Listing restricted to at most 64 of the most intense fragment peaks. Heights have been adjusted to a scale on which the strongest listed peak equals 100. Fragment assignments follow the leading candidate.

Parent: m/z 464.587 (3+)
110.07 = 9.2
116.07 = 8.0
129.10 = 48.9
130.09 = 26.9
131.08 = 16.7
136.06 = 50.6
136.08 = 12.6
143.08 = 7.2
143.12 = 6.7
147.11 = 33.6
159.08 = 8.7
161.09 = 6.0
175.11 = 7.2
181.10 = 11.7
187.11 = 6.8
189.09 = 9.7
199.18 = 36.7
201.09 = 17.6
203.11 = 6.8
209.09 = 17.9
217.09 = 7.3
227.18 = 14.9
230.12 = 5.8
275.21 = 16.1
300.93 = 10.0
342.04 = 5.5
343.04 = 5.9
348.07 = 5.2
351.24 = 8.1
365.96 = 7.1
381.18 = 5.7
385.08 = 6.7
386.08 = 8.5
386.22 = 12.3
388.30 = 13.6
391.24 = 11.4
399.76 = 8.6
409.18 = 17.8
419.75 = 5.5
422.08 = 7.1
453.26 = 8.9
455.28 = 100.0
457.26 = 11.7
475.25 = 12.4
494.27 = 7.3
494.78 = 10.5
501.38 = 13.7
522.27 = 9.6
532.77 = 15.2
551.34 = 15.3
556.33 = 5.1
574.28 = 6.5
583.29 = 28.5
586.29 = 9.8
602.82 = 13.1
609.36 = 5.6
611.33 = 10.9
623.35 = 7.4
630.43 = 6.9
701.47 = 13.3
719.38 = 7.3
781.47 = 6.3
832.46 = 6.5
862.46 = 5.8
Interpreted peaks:
m/z 147.11: y1+ +K
m/z 551.34: y5+
m/z 862.46: y8+ +SSH
m/z 475.25: y9++ +S
m/z 532.77: y10++ +N[Deamidated]
m/z 583.29: y11++ +T
m/z 227.18: b2+ +IL
m/z 129.10: y1-H2O+
m/z 130.09: y1-NH3+
m/z 574.28: y11-H2O++
m/z 199.18: a2+
m/z 110.07: immonium H
Shortlist:
- ILTN[Deamidated]SSSHPHGIK 99%
Modified residues: deamidation on N4 | Molecular formula: C60H98N18O20 | Theoretical neutral mass: 1390.7205 Da | Protein match: YwbE family protein (RAK27_14870, A0AAW9KCY1) | Species: Carnobacterium maltaromaticum | Observed mass: 1390.739 Da

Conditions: Experimental condition: material: bacterial cells; medium: meat simulation medium; time: exponential growth phase. Digestion: trypsin. The fragmentation method was HCD, and the measurements were made on Q Exactive HF-X.